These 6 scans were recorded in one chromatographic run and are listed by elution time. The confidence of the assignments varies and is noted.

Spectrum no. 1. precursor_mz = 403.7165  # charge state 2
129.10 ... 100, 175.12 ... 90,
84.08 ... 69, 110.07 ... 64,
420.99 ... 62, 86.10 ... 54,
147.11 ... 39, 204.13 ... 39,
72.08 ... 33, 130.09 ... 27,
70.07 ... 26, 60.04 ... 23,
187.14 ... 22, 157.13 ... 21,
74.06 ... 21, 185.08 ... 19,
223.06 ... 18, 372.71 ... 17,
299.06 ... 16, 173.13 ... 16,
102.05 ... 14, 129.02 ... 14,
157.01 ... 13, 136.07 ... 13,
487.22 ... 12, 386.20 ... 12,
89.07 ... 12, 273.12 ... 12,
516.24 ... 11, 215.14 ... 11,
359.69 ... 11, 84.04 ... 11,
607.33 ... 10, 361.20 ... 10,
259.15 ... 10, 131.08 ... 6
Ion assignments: nothing assigned
Candidate peptides: unassigned
Observed mass: 805.418 Da

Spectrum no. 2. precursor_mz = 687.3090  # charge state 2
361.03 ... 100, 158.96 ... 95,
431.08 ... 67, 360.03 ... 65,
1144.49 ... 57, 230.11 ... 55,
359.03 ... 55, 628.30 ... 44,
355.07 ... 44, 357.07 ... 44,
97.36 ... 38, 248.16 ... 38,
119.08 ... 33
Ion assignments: {"248.16": "y2 +TK", "628.30": "y5 +HNE", "1144.49": "y9", "230.11": "b2 +TQ"}
Candidate peptides:
1. TQEQC[Carbamidomethyl]VHNETK, 90%
Elemental formula: C54H88N18O22S
Theoretical neutral mass: 1372.6041 Da
Observed mass: 1372.603 Da

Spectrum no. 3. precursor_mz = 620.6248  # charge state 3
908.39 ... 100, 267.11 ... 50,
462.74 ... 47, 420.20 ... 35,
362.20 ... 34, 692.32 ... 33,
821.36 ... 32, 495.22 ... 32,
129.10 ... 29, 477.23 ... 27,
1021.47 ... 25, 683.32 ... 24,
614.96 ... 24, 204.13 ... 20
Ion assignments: {"204.13": "y2 +GK", "362.20": "y4 +AS", "477.23": "y5 +D", "692.32": "y7 +NT", "821.36": "y8 +E", "908.39": "y9 +S", "1021.47": "y10 +I", "683.32": "y13++ +KSE", "267.11": "b2 +HE", "495.22": "b4 +VE", "420.20": "b7++ +KSE", "129.10": "y1-H2O", "614.96": "parent-NH3+++"}
Candidate peptides:
1. HEVEKSEISENTDASGK, 99%
Elemental formula: C75H122N22O33
Theoretical neutral mass: 1858.8545 Da
Observed mass: 1858.853 Da

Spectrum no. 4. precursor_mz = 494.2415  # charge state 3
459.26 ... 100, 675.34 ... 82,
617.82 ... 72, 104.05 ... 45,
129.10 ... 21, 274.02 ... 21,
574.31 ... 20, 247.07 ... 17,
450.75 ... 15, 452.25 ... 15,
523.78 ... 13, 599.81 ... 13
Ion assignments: {"452.25": "y7++", "574.31": "y9++ +PF", "617.82": "y10++ +S", "675.34": "y11++ +D", "247.07": "b2 +MD", "129.10": "y1-H2O", "104.05": "imm. M"}
Candidate peptides:
1. MDSPFLELWQSK, 90%
Elemental formula: C68H101N15O20S
Theoretical neutral mass: 1479.7068 Da
Observed mass: 1479.703 Da

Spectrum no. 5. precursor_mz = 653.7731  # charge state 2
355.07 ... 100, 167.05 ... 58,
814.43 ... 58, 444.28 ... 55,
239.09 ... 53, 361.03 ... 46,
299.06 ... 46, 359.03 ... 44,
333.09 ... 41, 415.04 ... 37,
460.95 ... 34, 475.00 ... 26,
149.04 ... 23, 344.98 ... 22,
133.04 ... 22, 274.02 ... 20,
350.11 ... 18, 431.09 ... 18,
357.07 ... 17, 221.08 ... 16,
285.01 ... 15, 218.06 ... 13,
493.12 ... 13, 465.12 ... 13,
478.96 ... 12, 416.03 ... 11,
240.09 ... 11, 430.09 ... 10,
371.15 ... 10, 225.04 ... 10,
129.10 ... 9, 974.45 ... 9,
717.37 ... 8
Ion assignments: {"444.28": "y4", "814.43": "y8", "974.45": "y9 +C[Carbamidomethyl]", "218.06": "b2 +C[Carbamidomethyl]G", "333.09": "b3 +D", "493.12": "b4 +C[Carbamidomethyl]", "129.10": "y1-H2O", "133.04": "a1", "465.12": "a4", "371.15": "int PSAD"}
Candidate peptides:
1. C[Carbamidomethyl]GDC[Carbamidomethyl]PSADPTVK, 90%
Elemental formula: C51H83N15O21S2
Theoretical neutral mass: 1305.5329 Da
Observed mass: 1305.532 Da

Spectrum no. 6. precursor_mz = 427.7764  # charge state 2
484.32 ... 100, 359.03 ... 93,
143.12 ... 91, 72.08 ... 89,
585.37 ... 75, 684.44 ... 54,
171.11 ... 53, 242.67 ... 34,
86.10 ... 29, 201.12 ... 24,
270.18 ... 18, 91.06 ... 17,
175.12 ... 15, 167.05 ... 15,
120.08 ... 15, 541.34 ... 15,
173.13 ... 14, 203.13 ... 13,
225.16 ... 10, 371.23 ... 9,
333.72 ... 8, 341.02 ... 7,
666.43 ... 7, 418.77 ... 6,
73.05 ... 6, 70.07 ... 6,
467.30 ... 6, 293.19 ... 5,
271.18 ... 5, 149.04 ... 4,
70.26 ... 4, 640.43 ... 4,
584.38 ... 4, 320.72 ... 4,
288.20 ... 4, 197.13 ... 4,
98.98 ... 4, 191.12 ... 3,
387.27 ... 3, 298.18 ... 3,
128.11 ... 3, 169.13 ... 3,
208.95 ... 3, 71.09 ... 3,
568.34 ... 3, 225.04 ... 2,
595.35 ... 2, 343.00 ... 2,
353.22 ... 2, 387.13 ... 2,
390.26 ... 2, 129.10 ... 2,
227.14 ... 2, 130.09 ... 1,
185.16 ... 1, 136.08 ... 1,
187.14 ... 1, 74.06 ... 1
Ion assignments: {"584.38": "y5", "271.18": "b3 +KAA", "467.30": "b5 +VP", "595.35": "b6 +Q", "298.18": "b6++", "129.10": "y1-H2O", "130.09": "y1-NH3", "371.23": "y3-NH3", "353.22": "b4-NH3", "418.77": "parent-H2O++", "70.07": "imm. P", "72.08": "imm. V", "86.10": "imm. L/I"}
Candidate peptides:
1. KAAVPQIK, 35%
Observed mass: 853.538 Da

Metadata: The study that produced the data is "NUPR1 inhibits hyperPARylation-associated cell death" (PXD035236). This one is from Homo sapiens. Anti-Flag or GFP-Trap immunoprecipitation, Flag peptide elution, short SDS-PAGE stacking, in-gel trypsin digestion; nanoLC C18 50 cm, Q Exactive Plus, data-dependent acquisition, triplicate injections. Conditions of this sample: strain: MiaPaCa-2; material: cell lysate immunoprecipitate; treatment: glucose starvation; time: 24 h; extract: anti-GFP immunoprecipitation (GFP-Trap). Protein cleavage by trypsin. Spectra were recorded on Q Exactive Plus using HCD fragmentation.